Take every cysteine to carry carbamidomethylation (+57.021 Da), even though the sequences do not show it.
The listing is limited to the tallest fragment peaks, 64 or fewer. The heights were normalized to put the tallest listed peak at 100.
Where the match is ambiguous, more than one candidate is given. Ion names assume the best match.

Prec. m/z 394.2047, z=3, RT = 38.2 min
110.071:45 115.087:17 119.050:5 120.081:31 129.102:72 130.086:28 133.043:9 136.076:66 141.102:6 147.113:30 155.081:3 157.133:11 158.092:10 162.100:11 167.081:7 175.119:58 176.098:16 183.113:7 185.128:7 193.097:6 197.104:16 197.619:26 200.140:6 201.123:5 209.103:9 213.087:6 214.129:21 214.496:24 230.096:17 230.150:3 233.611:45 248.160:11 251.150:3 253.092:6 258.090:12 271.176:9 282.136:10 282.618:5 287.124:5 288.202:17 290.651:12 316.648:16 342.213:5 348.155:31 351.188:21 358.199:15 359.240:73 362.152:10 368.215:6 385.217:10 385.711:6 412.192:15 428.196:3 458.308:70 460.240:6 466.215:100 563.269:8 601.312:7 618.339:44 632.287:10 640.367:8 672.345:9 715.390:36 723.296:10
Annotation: imm. H at 110.071, imm. C(cam) at 133.043, int(AI-CO) at 157.133, y1-NH3 at 158.092, y1 at 175.119, b3 2+ at 176.098, int(AI) at 185.128, b2-NH3 at 197.104, int(DP) at 213.087, b2 at 214.129, int(PC-CO) at 230.096, b4 2+ at 233.611, int(HD) at 253.092, int(PC) at 258.090, y2-NH3 at 271.176, b5 2+ at 282.136, y2 at 288.202, y3-NH3 at 342.213, b3 at 351.188, y6 2+ at 358.199, y3 at 359.240, b6 2+ at 362.152, int(PCVA) at 428.196, y4 at 458.308, b4 at 466.215, b5 at 563.269, y5-NH3 at 601.312, y5 at 618.339, y6 at 715.390, b6 at 723.296
Peptide candidates:
- GRHDPCVAIR: fair
- GRHDPCVALR: speculative
Precursor neutral mass: 1179.592 Da

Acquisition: The sample: organism: microbial mat metagenome (Epsilon- and Gammaproteobacteria); material: filamentous microbial biofilm; setting: shallow-water marine gas vent, about 3 m depth; extract: total protein, Laemmli buffer and urea, in-gel trypsin digest; method: label-free nanoLC-MS/MS, C18, Q Exactive HF, data-dependent acquisition. Peptides were produced with trypsin as the protease.